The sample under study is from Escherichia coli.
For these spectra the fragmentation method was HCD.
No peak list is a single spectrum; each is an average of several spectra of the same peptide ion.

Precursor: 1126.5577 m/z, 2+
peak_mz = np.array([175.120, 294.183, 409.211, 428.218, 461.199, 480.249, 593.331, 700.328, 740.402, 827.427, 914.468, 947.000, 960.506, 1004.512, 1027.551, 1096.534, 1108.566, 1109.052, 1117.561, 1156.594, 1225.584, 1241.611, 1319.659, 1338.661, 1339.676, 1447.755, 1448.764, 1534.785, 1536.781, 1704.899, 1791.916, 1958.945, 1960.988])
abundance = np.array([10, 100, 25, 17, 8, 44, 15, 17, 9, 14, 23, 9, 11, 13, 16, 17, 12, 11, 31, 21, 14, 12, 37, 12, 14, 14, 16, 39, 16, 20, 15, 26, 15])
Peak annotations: [(294.183, "y2 +FK"), (409.211, "y3 +D"), (480.249, "y4 +A"), (593.331, "y5 +I"), (740.402, "y6 +F"), (827.427, "y7 +S"), (914.468, "y8 +S"), (1027.551, "y9 +L"), (1156.594, "y10 +E"), (1319.659, "y11 +Y"), (1447.755, "y12 +K"), (1534.785, "y13 +S"), (1704.899, "y15 +GI"), (1791.916, "y16 +S"), (461.199, "b5"), (1096.534, "b11"), (1225.584, "b12 +E"), (1338.661, "b13 +L"), (1958.945, "b19"), (700.328, "b8-18"), (1117.561, "precursor-18(2+)"), (1339.676, "b13 isotope"), (1448.764, "y12 isotope")]
Best candidate: GSTNTSGISKYELSSFIADFK (almost certain)
PTMs: none
Formula: C100H154N24O35
Theoretical neutral mass: 2251.1008 Da
Source protein: Nickel/cobalt homeostasis protein RcnB (rcnB, P64534)
Order not shown by the fragments: G1-T5, G7-I8, F20-K21